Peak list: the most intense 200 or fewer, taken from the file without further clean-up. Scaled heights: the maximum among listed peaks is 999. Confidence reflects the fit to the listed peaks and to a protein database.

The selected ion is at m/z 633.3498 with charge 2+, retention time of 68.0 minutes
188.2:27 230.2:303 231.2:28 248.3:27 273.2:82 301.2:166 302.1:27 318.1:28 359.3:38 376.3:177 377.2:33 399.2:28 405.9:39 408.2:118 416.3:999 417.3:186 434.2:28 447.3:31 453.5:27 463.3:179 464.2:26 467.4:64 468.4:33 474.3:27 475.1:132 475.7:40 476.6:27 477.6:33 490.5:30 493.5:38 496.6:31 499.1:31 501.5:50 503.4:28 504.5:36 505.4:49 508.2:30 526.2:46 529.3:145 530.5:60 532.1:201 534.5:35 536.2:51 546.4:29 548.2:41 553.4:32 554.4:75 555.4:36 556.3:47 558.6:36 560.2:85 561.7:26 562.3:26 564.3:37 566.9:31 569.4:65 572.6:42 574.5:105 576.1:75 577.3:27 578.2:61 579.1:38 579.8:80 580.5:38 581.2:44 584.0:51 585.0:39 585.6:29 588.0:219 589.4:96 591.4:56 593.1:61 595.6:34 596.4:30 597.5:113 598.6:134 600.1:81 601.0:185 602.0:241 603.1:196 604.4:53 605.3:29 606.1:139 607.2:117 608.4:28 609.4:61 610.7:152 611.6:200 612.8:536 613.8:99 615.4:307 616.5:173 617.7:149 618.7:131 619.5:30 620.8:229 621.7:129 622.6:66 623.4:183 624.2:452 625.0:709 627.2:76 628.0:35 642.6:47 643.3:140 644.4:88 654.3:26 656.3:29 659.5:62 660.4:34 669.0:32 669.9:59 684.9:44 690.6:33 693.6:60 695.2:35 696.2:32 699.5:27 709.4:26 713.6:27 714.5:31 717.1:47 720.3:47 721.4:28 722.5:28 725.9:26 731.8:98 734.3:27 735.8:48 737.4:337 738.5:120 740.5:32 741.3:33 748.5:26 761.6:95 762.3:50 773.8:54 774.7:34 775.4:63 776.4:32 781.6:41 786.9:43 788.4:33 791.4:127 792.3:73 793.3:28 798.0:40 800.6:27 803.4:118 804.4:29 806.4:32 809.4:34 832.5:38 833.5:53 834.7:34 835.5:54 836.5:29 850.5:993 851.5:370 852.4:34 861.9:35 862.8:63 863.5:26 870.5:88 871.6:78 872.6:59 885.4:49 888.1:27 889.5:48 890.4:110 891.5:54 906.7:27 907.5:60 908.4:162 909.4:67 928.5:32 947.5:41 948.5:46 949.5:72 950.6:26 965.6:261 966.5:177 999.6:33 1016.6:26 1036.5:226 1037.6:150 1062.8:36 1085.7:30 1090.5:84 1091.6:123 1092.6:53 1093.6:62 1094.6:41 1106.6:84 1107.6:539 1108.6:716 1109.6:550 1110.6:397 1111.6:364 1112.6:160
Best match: (+229.16)-ADLNC(+57.02)SK(+229.16) - very high
Modifications: a TMT 6/10/11-plex tag on the N-terminus, carbamidomethylation on C5 and a TMT 6/10/11-plex tag on K7 | Formula: C47[13C]8H94N12[15N]2O17S | Backbone bonds with an ion: 6 of 6 | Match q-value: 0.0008 | Source protein: ORC ubiquitin ligase 1 (OBI1, Q5W0B1) | Location: 334-340 | Neutral mass: 1264.685 Da | Order not fixed by the main ion series: none
Labelled peaks: 273.2 a(1), 301.2 b(1), 376.3 y(1), 377.2 y(1) isotope, 416.3 b(2), 417.3 b(2) isotope, 463.3 y(2), 464.2 y(2) isotope, 529.3 b(3), 530.5 b(3) isotope, 623.4 y(3), 624.2 prec-H2O++, 643.3 b(4), 737.4 y(4), 738.5 y(4) isotope, 803.4 b(5), 804.4 b(5) isotope, 832.5 y(5)-H2O, 850.5 y(5), 851.5 y(5) isotope, 890.4 b(6), 891.5 b(6) isotope, 947.5 y(6)-H2O, 965.6 y(6), 966.5 y(6) isotope

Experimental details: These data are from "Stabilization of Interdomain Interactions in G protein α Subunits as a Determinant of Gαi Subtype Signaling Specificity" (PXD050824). The sample derives from Homo sapiens. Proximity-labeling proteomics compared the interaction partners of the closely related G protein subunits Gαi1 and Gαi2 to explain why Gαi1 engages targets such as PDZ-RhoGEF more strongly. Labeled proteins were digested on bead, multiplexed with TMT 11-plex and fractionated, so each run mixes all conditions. On-bead tryptic digestion of proximity-labeled proteins, TMT 11-plex labeling, high-pH reversed-phase fractionation into eight fractions; nanoLC C18 50 cm, Orbitrap Fusion with multinotch SPS-MS3 quantitation. Proteolytic enzyme: trypsin. Mass spectrometer: Orbitrap Fusion. Fragmentation method: CID. The fragment scans are low resolution (about ±0.5 m/z).